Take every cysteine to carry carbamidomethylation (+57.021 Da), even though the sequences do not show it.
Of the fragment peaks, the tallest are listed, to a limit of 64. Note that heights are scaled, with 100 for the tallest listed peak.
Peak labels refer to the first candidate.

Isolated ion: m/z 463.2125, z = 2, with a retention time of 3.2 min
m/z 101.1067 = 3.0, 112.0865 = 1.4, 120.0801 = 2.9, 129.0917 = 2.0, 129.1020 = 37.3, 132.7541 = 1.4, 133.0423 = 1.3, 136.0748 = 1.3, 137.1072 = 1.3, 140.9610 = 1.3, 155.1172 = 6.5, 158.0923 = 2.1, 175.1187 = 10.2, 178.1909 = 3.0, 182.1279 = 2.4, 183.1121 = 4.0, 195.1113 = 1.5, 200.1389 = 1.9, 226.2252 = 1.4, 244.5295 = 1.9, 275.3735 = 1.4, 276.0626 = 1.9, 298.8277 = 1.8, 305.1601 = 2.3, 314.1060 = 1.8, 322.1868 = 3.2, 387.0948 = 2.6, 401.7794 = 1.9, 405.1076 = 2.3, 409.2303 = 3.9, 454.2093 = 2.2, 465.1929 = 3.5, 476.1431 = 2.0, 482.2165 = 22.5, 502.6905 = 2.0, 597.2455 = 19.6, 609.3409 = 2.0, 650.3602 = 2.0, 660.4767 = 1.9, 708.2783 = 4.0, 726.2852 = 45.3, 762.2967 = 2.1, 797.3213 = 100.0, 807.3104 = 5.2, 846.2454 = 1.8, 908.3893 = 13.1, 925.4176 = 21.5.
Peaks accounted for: 175.12: y1 +R, 322.19: y2 +F, 482.22: y3 +C, 597.25: y4 +D, 726.29: y5 +E, 797.32: y6 +A, 200.14: b2 +KA, 158.09: y1-NH3, 305.16: y2-NH3, 465.19: y3-NH3, 708.28: y5-H2O, 182.13: b2-H2O, 183.11: b2-NH3, 101.11: a1, 454.21: parent-H2O++, 925.42: parent, 276.06: int DC, 387.09: int EDC-H2O, 405.11: int EDC, 476.14: int AEDC, 112.09: imm(R-NH3), 120.08: imm(F), 133.04: imm(C(cam))
First choice: KAEDCFR
Certainty: 99%
Alternative assignments: nothing close
Mods: only the fixed ones
Molecular formula: C38H60N12O13S
Cleavages seen: 6 of 6
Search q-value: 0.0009
Neutral mass: 924.410 Da
Residues whose order the peaks leave open: none

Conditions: The digest was prepared with trypsin. The peptides were measured on Orbitrap Fusion Lumos.